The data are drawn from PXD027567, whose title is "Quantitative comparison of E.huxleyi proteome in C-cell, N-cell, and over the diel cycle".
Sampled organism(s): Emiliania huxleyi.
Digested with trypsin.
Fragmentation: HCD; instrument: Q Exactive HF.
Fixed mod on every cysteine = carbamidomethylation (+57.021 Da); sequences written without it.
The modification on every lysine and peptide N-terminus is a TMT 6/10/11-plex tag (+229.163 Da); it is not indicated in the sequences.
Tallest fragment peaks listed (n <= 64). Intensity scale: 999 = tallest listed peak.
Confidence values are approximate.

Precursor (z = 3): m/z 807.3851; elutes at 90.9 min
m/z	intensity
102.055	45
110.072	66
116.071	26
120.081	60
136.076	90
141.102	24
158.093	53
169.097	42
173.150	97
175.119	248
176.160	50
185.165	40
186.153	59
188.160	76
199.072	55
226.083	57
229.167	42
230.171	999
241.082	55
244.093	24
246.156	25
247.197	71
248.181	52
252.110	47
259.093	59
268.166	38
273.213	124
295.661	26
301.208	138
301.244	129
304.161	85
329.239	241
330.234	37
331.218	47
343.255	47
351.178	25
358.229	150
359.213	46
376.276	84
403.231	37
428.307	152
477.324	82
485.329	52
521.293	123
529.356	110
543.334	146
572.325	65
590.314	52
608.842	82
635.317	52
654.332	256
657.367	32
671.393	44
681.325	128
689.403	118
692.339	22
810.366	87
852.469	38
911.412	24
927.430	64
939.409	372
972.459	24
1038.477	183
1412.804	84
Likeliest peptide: QYCEEVVLNESADGGHVER
P(correct): 99%
Theoretical neutral mass: 2419.1277 Da
Precursor mass error: +2.4 ppm
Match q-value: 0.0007
Neutral mass: 2419.133 Da
Order taken from the database: V7-E10, S11-D13, G14-H16
Assignments:
102.055	45	imm(E)
110.072	66	imm(H)
116.071	26	unassigned
120.081	60	unassigned
136.076	90	imm(Y)
141.102	24	unassigned
158.093	53	y1-NH3
169.097	42	unassigned
173.150	97	unassigned
175.119	248	y1
176.160	50	unassigned
185.165	40	unassigned
186.153	59	unassigned
188.160	76	unassigned
199.072	55	unassigned
226.083	57	unassigned
229.167	42	unassigned
230.171	999	whole tag
241.082	55	unassigned
244.093	24	int ADG
246.156	25	unassigned
247.197	71	unassigned
248.181	52	unassigned
252.110	47	int GGH
259.093	59	unassigned
268.166	38	unassigned
273.213	124	unassigned
295.661	26	unassigned
301.208	138	unassigned
301.244	129	unassigned
304.161	85	y2
329.239	241	unassigned
330.234	37	a1
331.218	47	unassigned
343.255	47	unassigned
351.178	25	int GGHV
358.229	150	b1
359.213	46	unassigned
376.276	84	unassigned
403.231	37	y3
428.307	152	unassigned
477.324	82	unassigned
485.329	52	unassigned
521.293	123	b2
529.356	110	unassigned
543.334	146	unassigned
572.325	65	unassigned
590.314	52	unassigned
608.842	82	unassigned
635.317	52	unassigned
654.332	256	y6
657.367	32	unassigned
671.393	44	unassigned
681.325	128	b3
689.403	118	unassigned
692.339	22	unassigned
810.366	87	b4
852.469	38	unassigned
911.412	24	a5
927.430	64	y9
939.409	372	b5
972.459	24	unassigned
1038.477	183	b6
1412.804	84	unassigned